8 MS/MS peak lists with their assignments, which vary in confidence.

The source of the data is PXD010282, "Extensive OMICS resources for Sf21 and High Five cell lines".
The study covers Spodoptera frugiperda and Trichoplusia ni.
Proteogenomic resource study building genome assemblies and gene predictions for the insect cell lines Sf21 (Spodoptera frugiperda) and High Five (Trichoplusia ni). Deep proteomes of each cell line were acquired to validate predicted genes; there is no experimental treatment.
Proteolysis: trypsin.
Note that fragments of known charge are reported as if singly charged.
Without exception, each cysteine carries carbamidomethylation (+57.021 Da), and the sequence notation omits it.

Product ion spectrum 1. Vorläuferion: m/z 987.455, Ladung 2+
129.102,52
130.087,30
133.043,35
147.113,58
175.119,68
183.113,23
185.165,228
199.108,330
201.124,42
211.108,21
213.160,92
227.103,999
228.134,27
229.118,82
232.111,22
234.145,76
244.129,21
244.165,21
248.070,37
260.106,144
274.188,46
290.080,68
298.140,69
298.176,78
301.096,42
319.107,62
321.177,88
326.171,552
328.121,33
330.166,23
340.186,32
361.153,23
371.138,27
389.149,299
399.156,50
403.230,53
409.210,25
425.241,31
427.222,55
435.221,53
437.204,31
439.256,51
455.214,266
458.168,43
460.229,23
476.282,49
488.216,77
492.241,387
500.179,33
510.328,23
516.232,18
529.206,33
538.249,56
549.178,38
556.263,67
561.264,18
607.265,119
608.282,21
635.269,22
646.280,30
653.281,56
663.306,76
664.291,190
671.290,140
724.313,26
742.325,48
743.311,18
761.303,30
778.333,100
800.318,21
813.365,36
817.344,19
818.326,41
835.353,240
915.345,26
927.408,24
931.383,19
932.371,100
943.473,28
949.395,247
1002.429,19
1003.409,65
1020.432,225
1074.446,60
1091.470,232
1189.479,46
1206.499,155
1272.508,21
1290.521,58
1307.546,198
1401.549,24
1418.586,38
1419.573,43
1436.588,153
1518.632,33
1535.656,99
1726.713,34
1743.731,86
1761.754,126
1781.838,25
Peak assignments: 147.113 [y1 +K], 234.145 [y2 +S], 321.177 [y3 +S], 435.221 [y4 +N], 492.241 [y5 +G], 607.265 [y6 +N[Deamidated]], 664.291 [y7 +G], 778.333 [y8 +N], 835.353 [y9 +G], 949.395 [y10 +N], 1020.432 [y11 +A], 1091.470 [y12 +A], 1206.499 [y13 +D], 1307.546 [y14 +T], 1436.588 [y15 +E], 1535.656 [y16 +V], 1761.754 [y18 +PE], 213.160 [b2 +VL], 439.256 [b4 +PE], 129.102 [y1-18], 130.087 [y1-17], 646.280 [y7-18], 761.303 [y8-17], 817.344 [y9-18], 818.326 [y9-17], 931.383 [y10-18], 932.371 [y10-17], 1002.429 [y11-18], 1003.409 [y11-17], 1074.446 [y12-17], 1189.479 [y13-17], 1290.521 [y14-17], 1418.586 [y15-18], 1419.573 [y15-17], 1518.632 [y16-17], 1743.731 [y18-18], 185.165 [a2], 199.108 [int(PE-28)], 201.124 [int(EV-28)], 211.108 [int(EV-18)], 227.103 [int(PE)], 229.118 [int(EV)], 326.171 [int(PEV)], 330.166 [int(VET)], 340.186 [int(LPE)], 455.214 [int(PEVE)], 556.263 [int(PEVET)], 671.290 [int(PEVETD)]
Candidate peptides: {"VLPEVETDAANGNGN[Deamidated]GNSSK": "almost certain"}

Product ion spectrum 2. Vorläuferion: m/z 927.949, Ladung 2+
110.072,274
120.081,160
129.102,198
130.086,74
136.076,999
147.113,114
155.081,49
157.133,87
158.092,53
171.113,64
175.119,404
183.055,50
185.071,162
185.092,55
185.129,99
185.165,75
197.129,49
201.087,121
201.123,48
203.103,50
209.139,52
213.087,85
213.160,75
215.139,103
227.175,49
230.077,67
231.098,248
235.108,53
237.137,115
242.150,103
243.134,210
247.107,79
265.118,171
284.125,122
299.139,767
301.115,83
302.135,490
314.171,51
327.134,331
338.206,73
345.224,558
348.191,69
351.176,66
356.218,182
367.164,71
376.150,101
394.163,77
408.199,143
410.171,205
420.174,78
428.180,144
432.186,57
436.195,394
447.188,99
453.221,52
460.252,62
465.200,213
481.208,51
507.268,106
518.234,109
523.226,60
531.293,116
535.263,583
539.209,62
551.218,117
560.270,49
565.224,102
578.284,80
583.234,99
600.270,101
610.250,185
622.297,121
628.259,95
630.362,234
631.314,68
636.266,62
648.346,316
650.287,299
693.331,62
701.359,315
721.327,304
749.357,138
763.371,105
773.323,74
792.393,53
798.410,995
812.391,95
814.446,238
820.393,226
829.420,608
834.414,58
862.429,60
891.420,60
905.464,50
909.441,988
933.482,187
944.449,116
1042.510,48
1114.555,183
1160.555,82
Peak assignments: 531.293 [y4], 829.420 [y7 +PSN], 944.449 [y8 +D], 1114.555 [y10 +AV], 327.134 [b2 +YY], 428.180 [b3 +T], 628.259 [b5 +EA], 812.391 [b7 +IA], 410.171 [b3-18], 539.209 [b4-18], 610.250 [b5-18], 299.139 [a2], 600.270 [a5], 284.125 [int(TEA-18)], 302.135 [int(TEA)], 314.171 [int(EAI)], 351.176 [int(NHV)], 376.150 [int(YTE-18)], 394.163 [int(YTE)], 436.195 [int(PSNH)], 465.200 [int(YTEA)], 535.263 [int(PSNHV)], 648.346 [int(PSNHVL)], 110.072 [immonium H], 136.076 [immonium Y]
Candidate peptides: {"YYTEAIAVDPSNHVLY": "almost certain"}

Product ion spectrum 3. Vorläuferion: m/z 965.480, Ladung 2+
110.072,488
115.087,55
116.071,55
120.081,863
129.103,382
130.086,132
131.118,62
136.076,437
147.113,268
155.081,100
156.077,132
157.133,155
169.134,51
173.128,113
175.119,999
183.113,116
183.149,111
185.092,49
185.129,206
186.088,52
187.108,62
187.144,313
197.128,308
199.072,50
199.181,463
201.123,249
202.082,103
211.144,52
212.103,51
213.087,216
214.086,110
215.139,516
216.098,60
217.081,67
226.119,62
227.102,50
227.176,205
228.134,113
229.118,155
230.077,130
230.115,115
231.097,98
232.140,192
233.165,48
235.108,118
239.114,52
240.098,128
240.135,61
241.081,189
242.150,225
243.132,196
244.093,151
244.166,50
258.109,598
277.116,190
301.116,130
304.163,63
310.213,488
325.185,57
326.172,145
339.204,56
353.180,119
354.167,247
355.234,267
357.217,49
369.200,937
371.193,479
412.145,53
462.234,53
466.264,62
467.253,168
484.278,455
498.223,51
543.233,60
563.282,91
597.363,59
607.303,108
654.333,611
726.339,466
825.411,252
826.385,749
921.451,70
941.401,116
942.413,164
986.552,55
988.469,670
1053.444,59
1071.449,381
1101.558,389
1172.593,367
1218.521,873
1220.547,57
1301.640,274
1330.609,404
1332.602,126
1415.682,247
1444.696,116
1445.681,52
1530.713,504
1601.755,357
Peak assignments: 175.119 [y1 +R], 369.200 [y3 +GH], 654.333 [y6 +LGD], 826.385 [y8 +GD], 941.401 [y9 +D], 1330.609 [y12 +LFE], 227.176 [b2 +LI], 355.234 [b3 +Q], 484.278 [b4 +E], 597.363 [b5 +L], 986.552 [b8 +LFE], 466.264 [b4-18], 467.253 [b4-17], 199.181 [a2], 230.077 [int(GDG)], 353.180 [int(IQE-18)], 371.193 [int(IQE)], 110.072 [immonium H], 120.081 [immonium F]
Candidate peptides: {"LIQELLFEDGDLGDGHR at M+3": "highly likely", "IIQELLFEDGDLGDGHR at M+3": "less likely"}

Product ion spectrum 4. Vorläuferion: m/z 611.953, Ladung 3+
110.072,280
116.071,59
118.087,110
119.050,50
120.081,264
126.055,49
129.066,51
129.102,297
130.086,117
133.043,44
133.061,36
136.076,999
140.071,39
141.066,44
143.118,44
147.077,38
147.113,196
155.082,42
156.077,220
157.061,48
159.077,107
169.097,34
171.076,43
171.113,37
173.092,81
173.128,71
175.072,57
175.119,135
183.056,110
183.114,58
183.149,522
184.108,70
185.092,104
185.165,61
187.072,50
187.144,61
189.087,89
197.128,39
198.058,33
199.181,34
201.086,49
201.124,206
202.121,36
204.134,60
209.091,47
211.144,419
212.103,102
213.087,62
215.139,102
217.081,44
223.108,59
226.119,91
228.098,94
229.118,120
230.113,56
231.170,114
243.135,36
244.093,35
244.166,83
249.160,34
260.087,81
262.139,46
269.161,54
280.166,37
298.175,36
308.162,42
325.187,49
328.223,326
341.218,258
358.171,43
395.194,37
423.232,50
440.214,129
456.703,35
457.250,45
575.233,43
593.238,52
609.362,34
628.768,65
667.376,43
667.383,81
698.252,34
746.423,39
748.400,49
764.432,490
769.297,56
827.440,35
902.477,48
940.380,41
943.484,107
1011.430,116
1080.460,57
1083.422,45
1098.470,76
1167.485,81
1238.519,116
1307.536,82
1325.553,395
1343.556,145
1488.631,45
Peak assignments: 118.087 [y1 +V], 231.170 [y2 +L], 328.223 [y3 +P], 358.171 [b3 +NKD], 940.380 [b8], 1011.430 [b9 +A], 1098.470 [b10 +S], 628.768 [b12^2 +SA], 1343.556 [b13 +S], 226.119 [b2-17], 171.076 [b3-17^2], 228.098 [b4-18^2], 593.238 [b5-17], 1080.460 [b10-18], 1167.485 [b11-18], 1238.519 [b12-18], 1325.553 [b13-18], 1488.631 [b14-18], 110.072 [immonium H], 133.043 [immonium C(cam)], 136.076 [immonium Y]
Candidate peptides: {"NKDN[Deamidated]HCGIASSASYPLV": "about even", "N[Deamidated]KDNHCGIASSASYPLV": "less likely"}

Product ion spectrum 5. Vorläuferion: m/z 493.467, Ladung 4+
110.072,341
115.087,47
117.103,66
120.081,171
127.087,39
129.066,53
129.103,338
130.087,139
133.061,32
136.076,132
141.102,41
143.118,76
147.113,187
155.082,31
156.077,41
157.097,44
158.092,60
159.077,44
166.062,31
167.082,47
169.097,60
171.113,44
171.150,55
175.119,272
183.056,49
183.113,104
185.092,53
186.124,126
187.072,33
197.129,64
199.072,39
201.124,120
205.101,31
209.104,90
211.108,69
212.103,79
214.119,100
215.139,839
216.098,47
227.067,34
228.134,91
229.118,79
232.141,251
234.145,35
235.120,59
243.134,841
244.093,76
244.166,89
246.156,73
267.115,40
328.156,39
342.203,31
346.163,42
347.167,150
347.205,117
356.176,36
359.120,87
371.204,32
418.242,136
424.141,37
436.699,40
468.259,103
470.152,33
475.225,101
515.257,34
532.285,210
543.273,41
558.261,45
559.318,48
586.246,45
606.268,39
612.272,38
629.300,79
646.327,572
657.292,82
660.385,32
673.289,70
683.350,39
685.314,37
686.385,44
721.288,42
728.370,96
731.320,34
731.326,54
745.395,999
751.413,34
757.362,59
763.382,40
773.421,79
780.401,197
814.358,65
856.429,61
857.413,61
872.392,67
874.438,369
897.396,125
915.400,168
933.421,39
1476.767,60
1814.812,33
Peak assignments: 175.119 [y1 +R], 232.141 [y2 +G], 347.167 [y3 +N[Deamidated]], 475.225 [y4 +Q], 606.268 [y5 +M], 721.288 [y6 +D], 209.104 [b2 +AH], 346.163 [b3 +H], 731.320 [b7], 933.421 [b9 +TT], 158.092 [y1-17], 328.156 [b3-18], 814.358 [b8-18], 915.400 [b9-18], 110.072 [immonium H]
Candidate peptides: {"AHHAQGETTM[Oxidation]GLDMQN[Deamidated]GR": "highly likely"}

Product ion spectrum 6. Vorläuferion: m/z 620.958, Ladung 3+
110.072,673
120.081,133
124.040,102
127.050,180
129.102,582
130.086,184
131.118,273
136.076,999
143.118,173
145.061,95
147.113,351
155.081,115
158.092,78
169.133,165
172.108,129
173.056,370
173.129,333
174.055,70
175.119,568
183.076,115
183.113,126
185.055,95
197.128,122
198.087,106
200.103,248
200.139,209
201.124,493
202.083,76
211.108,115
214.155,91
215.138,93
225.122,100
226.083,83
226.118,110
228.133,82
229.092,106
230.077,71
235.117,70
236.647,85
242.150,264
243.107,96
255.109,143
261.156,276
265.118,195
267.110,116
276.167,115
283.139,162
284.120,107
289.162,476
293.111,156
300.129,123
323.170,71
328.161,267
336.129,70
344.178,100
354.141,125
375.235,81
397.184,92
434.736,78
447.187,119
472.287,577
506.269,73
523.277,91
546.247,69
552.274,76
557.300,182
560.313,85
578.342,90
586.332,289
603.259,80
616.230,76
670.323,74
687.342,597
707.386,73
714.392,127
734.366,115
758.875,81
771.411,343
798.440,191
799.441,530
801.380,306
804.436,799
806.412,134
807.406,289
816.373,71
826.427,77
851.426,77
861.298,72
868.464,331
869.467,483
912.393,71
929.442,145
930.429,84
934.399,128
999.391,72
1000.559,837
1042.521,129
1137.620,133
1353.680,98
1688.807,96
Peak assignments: 175.119 [y1 +R], 276.167 [y2 +T], 375.235 [y3 +V], 472.287 [y4 +P], 236.647 [y4^2], 586.332 [y5 +N], 714.392 [y6 +Q], 771.411 [y7 +G], 868.464 [y8 +P], 434.736 [y8^2], 293.111 [b2 +YE], 616.230 [b5 +EGH], 158.092 [y1-17], 228.133 [y4-17^2], 265.118 [a2], 283.139 [int(PGQ)], 300.129 [int(GQN)], 397.184 [int(PGQN)], 110.072 [immonium H], 136.076 [immonium Y], 869.467 [y8 isotope]
Candidate peptides: {"YEEGHCTLPGQNPVTR at M+3": "almost certain"}

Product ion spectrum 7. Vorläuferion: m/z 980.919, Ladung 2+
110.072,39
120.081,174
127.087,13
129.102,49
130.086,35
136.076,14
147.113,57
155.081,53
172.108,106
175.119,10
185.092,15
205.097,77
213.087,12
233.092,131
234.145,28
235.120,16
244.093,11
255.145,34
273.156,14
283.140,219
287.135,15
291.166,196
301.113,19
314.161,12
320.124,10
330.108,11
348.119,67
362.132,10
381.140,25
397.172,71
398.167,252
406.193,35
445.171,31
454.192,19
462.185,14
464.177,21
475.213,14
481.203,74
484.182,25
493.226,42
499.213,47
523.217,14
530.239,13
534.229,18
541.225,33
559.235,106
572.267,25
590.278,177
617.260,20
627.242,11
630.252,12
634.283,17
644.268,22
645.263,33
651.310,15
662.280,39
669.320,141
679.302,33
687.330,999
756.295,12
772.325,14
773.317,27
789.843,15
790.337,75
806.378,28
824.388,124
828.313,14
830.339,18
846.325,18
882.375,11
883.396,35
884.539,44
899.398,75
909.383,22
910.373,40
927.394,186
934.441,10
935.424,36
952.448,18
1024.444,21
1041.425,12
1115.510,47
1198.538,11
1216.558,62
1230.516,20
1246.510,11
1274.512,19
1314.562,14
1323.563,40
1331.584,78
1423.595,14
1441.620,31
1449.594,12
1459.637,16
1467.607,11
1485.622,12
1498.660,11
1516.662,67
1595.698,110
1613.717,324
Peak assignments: 147.113 [y1 +K], 234.145 [y2 +S], 291.166 [y3 +G], 406.193 [y4 +D], 493.226 [y5 +S], 590.278 [y6 +P], 687.330 [y7 +P], 824.388 [y8 +H], 952.448 [y9 +Q], 1115.510 [y10 +Y], 1216.558 [y11 +T], 1331.584 [y12 +D], 1459.637 [y13 +Q], 1516.662 [y14 +G], 1613.717 [y15 +P], 233.092 [b2 +[Formyl]-GF], 348.119 [b3 +D], 445.171 [b4 +P], 630.252 [b6 +GQ], 846.325 [b8 +DT], 1274.512 [b11 +YQH], 129.102 [y1-18], 130.086 [y1-17], 273.156 [y3-18], 475.213 [y5-18], 572.267 [y6-18], 669.320 [y7-18], 806.378 [y8-18], 934.441 [y9-18], 935.424 [y9-17], 1198.538 [y11-18], 1314.562 [y12-17], 1498.660 [y14-18], 1595.698 [y15-18], 330.108 [b3-18], 484.182 [b5-18], 828.313 [b8-18], 205.097 [a2], 320.124 [a3], 1246.510 [a11], 127.087 [int(PG-28)], 155.081 [int(PG)], 185.092 [int(PS)], 213.087 [int(DP)], 235.120 [int(HP)], 244.093 [int(QD)], 283.140 [int(PGQ)], 301.113 [int(GQD)], 397.172 [int(PPSD)], 398.167 [int(DPGQ)], 454.192 [int(PPSDG)], 499.213 [int(PGQDT)], 530.239 [int(TYQH)], 541.225 [int(PPSDGS)], 662.280 [int(PGQDTY)], 110.072 [immonium H], 120.081 [immonium F], 136.076 [immonium Y]
Candidate peptides: {"[Formyl]-GFDPGQDTYQHPPSDGSK": "highly likely"}

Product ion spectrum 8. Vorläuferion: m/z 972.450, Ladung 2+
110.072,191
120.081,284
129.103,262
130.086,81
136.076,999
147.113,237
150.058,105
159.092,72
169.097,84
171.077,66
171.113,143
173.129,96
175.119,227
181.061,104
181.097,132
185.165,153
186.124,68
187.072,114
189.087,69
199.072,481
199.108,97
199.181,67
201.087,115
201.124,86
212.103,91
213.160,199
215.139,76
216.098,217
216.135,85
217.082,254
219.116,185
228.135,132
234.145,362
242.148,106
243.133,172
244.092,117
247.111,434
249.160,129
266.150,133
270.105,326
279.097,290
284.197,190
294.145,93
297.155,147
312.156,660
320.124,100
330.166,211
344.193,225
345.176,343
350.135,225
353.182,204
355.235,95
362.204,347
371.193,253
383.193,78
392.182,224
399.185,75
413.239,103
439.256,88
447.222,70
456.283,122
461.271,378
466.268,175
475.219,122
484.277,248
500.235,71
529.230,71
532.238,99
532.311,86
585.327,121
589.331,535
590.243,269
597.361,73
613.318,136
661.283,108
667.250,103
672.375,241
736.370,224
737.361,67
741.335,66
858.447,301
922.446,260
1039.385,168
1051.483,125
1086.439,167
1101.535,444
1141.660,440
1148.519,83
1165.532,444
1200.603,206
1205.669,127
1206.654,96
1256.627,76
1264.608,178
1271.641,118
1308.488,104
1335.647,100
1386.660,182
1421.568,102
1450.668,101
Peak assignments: 147.113 [y1 +K], 234.145 [y2 +S], 362.204 [y3 +Q], 461.271 [y4 +V], 532.311 [y5 +A], 589.331 [y6 +G], 736.370 [y7 +M[Oxidation]], 922.446 [y8 +W], 1051.483 [y9 +E], 1165.532 [y10 +N], 1264.608 [y11 +V], 1335.647 [y12 +A], 1450.668 [y13 +D], 217.082 [b2 +ES], 330.166 [b3 +L], 129.103 [y1-18], 130.086 [y1-17], 216.135 [y2-18], 344.193 [y3-18], 345.176 [y3-17], 858.447 [y8-64], 1101.535 [y10-64], 1148.519 [y10-17], 1200.603 [y11-64], 1271.641 [y12-64], 1386.660 [y13-64], 199.072 [b2-18], 312.156 [b3-18], 475.219 [b4-18], 590.243 [b5-18], 661.283 [b6-18], 189.087 [a2], 171.113 [int(AV)], 173.129 [int(SL-28)], 187.072 [int(DA)], 201.124 [int(SL)], 216.098 [int(QS)], 228.135 [int(VQ)], 244.092 [int(NE)], 279.097 [int(YD)], 350.135 [int(YDA)], 392.182 [int(LYD)], 136.076 [immonium Y], 159.092 [immonium W]
Candidate peptides: {"ESLYDAVNEWM[Oxidation]GAVQSK at M+1": "almost certain"}